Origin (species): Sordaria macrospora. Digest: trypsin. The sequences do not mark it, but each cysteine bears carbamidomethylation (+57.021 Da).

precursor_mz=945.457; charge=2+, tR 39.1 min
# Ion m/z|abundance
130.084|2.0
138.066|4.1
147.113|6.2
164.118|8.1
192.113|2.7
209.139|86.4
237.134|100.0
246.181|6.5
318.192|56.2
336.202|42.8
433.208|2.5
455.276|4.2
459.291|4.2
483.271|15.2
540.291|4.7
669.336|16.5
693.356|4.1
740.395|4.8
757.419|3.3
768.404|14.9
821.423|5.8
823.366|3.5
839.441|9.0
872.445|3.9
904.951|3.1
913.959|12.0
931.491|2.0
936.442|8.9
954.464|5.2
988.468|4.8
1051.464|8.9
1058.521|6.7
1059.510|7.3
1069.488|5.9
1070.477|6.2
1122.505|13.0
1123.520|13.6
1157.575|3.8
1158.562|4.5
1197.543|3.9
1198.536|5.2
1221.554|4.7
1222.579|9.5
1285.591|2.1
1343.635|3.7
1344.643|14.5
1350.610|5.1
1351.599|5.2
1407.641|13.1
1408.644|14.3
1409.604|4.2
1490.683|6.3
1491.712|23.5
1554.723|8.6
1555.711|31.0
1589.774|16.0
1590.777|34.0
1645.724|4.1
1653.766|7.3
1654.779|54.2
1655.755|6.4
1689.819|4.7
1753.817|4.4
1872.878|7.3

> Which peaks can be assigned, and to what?
* 147.113 = y1
* 246.181 = y2
* 459.291 = y4
* 693.356 = y6
* 821.423 = y7
* 936.442 = y8
* 1051.464 = y9
* 1122.505 = y10
* 1350.610 = y12
* 1407.641 = y13
* 1554.723 = y14
* 1653.766 = y15
* 237.134 = b2
* 336.202 = b3
* 483.271 = b4
* 540.291 = b5
* 669.336 = b6
* 768.404 = b7
* 839.441 = b8
* 954.464 = b9
* 1069.488 = b10
* 1197.543 = b11
* 130.084 = y1-NH3
* 757.419 = y7-CH4SO
* 872.445 = y8-CH4SO
* 1157.575 = y11-CH4SO
* 1343.635 = y13-CH4SO
* 1589.774 = y15-CH4SO
* 318.192 = b3-H2O
* 209.139 = a2
* 455.276 = a4
* 433.208 = internal VFGE
* 1198.536 = b11 iso1
* 1408.644 = y13 iso1

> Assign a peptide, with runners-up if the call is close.
HVVFGEVADDQSM[Oxidation]NVVK (secure)

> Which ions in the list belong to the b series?
b2, b3, b4, b5, b6, b7, b8, b9, b10 and b11.

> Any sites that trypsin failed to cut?
None.

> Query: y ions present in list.
y1, y2, y4, y6, y7, y8, y9, y10, y12, y13, y14 and y15.